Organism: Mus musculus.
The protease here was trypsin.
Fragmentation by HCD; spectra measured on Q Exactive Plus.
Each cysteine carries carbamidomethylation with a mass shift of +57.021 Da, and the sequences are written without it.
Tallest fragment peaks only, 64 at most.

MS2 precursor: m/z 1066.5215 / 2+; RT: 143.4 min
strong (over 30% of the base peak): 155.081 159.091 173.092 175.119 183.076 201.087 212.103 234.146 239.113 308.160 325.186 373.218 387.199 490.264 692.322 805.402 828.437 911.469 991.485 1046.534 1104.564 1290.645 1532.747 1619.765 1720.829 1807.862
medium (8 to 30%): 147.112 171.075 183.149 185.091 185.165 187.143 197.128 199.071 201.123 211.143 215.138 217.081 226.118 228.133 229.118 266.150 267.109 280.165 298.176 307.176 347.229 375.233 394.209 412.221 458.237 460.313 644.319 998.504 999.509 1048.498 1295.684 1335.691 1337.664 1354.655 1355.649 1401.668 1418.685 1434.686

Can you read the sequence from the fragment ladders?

For the precursor at m/z 1066.5215 in charge state 2+, the neutral mass is 2131.028 Da.

Start at 19.018 (water plus a proton) and follow the y series from the C-terminus:
y1 175.119: +156.101 = R
y3 375.233: +200.114 = perhaps L/I + S, or T + V (order unknown)
y4 490.264: +115.031 = D
y6 692.322: +202.058 = perhaps A + M, or D + S (order unknown)
y7 805.402: +113.080 = L/I
y8 991.485: +186.083 = W
y9 1104.564: +113.079 = L/I
y10 1290.645: +186.081 = W
y11 1418.685: +128.040 = Q
y12 1532.747: +114.062 = N
y13 1619.765: +87.018 = S
y14 1720.829: +101.064 = T
y15 1807.862: +87.033 = S
How far from the last y ion to MH+? 324.17 = a gap, not read here

b ladder, read from the N-terminal end, beginning with a proton (1.007):
b2 212.103: +211.096 = perhaps N + P (order unknown)
b3 325.186: +113.083 = L/I
b4 412.221: +87.035 = S

From these steps alone: <gap 211.096>LSTSNQWLWL<gap 202.058>D<gap 200.114>R. L stands for leucine or isoleucine, which have the same mass.

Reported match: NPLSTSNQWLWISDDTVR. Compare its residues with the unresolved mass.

The gap of 211.096 is NP, calculated 211.096.
The gap of 202.058 is SD, calculated 202.059.
The gap of 200.114 is TV, calculated 200.116.
The peptide's calculated mass is 2131.033 Da.

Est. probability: 99%
Peak assignments: [(159.091, "Imm-W"), (175.119, "y1"), (183.149, "int. PL-CO"), (199.071, "int. DT-H2O"), (201.123, "int. LS"), (211.143, "int. PL"), (212.103, "b2"), (217.081, "int. DT"), (280.165, "int. PLS-H2O"), (298.176, "int. PLS"), (307.176, "b3-H2O"), (308.160, "b3-NH3"), (325.186, "b3"), (375.233, "y3"), (387.199, "int. WIS"), (394.209, "b4-H2O"), (412.221, "b4"), (490.264, "y4"), (692.322, "y6"), (805.402, "y7"), (991.485, "y8"), (1104.564, "y9"), (1290.645, "y10"), (1401.668, "y11-NH3"), (1418.685, "y11"), (1532.747, "y12"), (1619.765, "y13"), (1720.829, "y14"), (1807.862, "y15")]